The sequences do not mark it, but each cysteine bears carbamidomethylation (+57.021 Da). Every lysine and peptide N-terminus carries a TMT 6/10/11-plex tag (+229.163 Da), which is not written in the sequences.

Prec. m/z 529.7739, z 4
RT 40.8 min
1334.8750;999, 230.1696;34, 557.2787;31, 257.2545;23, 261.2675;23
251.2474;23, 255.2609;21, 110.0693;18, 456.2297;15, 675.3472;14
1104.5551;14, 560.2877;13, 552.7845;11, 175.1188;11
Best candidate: YRQPNSEPGTSITSHGR, very likely
PTMs: only the fixed ones
Theoretical neutral mass: 2115.0660 Da
Share of listed intensity explained: 11%
Backbone bonds with an ion: 4 of 16
Protein match: Transglutaminase 1 (MGAL_10B017019, A0A8B6CK43)
Residues: 43-59
Protein's organism: Mytilus galloprovincialis
Observed mass: 2115.066 Da
Residues whose order the peaks leave open: Y1-E7, P8-I12, S14-G16
What each peak is:
| m/z | ion |
|---|---|
| 110.07 | H immonium |
| 175.12 | y1+ |
| 230.17 | intact tag |
| 456.23 | y4+ |
| 552.78 | b7++ |
| 557.28 | y5+ |
| 1104.56 | b7+ |

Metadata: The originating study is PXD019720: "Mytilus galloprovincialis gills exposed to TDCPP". Source species: Mytilus galloprovincialis. Experimental condition: run type: fraction series; material: gills; mixed conditions: control, solvent control (acetone) and TDCPP 10 µg/L at 7 and 28 days; extract: high pH reversed-phase peptide fraction; fraction: fraction 7. Proteins were cut into peptides with trypsin. For these measurements the instrument was LTQ Orbitrap Elite.